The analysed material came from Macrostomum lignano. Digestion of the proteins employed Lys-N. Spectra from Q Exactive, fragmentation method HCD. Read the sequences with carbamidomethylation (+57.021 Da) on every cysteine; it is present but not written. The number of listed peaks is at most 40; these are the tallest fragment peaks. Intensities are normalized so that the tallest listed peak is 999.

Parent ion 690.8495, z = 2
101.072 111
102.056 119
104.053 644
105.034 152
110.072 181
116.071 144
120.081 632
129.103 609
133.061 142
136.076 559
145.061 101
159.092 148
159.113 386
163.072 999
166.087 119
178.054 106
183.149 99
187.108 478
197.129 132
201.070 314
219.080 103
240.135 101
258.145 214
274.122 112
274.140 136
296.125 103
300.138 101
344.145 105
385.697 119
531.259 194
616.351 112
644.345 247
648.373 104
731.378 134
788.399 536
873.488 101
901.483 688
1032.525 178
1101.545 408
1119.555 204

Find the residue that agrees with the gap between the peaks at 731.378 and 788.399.
The gap is 57.021, which matches glycine (G), residue mass 57.021.

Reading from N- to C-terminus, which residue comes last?
Glycine, G.

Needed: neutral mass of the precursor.
The expression (m/z − 1.00728) × 2 evaluates to 1379.684 Da.

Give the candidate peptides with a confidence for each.
KECILSGLMSVSG - 99%

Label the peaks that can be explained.
y2 163.072
b8 901.483
imm(M) 104.053
b7 788.399
internal SV 187.108
b10-H2O 1101.545
internal SV-CO 159.113
internal MS-H2O 201.070
b5 644.345
b2 258.145
b10 1119.555
b4 531.259
b9 1032.525
internal SVS 274.140
b6 731.378
imm(E) 102.056
b7-H2O++ 385.697
a5 616.351
internal CI 274.122
internal MS 219.080
b2-H2O 240.135
y2-H2O 145.061
a8 873.488

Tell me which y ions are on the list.
y2.

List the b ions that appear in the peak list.
b2, b4, b5, b6, b7, b8, b9 and b10.

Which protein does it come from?
Uncharacterized protein (BOX15_Mlig017167g1, A0A267FLR4), residues 15 to 27 (not unique: other genes encoding it, 2).

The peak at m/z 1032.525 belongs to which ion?
m/z 1032.525 corresponds to b9, i.e. the first 9 residues (KECILSGLM), charge 1+.